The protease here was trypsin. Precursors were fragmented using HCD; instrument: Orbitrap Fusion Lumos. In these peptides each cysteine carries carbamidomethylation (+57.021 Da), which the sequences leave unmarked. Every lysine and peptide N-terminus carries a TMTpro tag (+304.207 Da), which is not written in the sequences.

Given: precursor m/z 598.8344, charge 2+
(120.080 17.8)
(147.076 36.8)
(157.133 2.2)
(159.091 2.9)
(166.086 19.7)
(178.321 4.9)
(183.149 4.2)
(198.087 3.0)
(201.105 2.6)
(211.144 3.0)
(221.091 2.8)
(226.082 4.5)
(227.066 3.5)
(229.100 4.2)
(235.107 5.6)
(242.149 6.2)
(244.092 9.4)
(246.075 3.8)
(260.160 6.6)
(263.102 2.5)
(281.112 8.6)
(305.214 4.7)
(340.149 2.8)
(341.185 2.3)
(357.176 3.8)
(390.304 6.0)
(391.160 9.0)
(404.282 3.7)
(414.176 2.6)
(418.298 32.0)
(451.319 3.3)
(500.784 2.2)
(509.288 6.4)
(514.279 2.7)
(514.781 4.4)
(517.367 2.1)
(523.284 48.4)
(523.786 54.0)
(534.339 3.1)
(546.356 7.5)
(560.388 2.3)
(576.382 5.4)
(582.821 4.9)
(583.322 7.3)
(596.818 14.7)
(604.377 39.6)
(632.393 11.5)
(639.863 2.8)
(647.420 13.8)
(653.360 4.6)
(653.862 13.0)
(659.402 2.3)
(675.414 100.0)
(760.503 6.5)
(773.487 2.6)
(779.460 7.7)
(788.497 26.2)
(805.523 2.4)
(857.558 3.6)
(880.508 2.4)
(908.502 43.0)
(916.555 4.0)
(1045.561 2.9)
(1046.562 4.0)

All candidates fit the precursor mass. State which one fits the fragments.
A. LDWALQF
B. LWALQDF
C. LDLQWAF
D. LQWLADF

B, peptide LWALQDF. How many b and y ions does each candidate match? 2 for A, 7 for B, 2 for C and 5 for D.

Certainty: confident, 98%
Identified fragments: 675.41 [b3], 604.38 [b2], 418.30 [b1], 788.50 [b4], 166.09 [y1], 120.08 [F immonium], 647.42 [a3], 244.09 [int(QD)], 391.16 [y3-18], 281.11 [y2], 760.50 [a4], 242.15 [int(LQ)], 390.30 [a1], 576.38 [a2], 305.21 [tag ion], 916.56 [b5], 357.18 [int(LQD)], 159.09 [W immonium], 263.10 [y2-18]